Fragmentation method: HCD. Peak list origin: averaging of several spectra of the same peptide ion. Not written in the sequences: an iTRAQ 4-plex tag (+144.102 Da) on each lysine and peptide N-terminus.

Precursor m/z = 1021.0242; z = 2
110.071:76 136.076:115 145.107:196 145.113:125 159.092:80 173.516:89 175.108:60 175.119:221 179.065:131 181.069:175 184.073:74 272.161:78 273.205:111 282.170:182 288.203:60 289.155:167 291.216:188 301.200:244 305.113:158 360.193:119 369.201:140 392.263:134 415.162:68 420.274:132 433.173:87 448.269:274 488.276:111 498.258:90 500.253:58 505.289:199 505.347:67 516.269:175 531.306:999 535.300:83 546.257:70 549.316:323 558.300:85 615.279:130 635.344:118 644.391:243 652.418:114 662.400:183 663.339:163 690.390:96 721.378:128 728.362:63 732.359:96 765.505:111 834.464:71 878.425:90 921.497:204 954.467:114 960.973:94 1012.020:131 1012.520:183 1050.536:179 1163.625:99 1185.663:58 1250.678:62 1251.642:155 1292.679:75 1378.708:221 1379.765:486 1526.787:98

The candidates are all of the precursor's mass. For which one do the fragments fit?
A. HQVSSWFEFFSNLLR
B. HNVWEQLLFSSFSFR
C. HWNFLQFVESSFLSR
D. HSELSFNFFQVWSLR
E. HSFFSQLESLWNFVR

Option E. Matching the b and y ions to the spectrum gives 3 for A, 2 for B, 2 for C, 5 for D and 13 for E.

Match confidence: 0.99
Annotated peaks: 110.07 is immonium H | 145.11 is cleaved tag | 159.09 is immonium W | 175.12 is y1 | 282.17 is b1 | 369.20 is b2 | 488.28 is a3 | 498.26 is b3-H2O | 516.27 is b3 | 535.30 is y4 | 635.34 is a4 | 663.34 is b4 | 721.38 is y5 | 732.36 is b5-H2O | 834.46 is y6 | 878.43 is b6 | 921.50 is y7 | 1012.02 is p-H2O 2+ | 1012.52 is p-NH3 2+ | 1050.54 is y8 | 1163.63 is y9 | 1378.71 is y11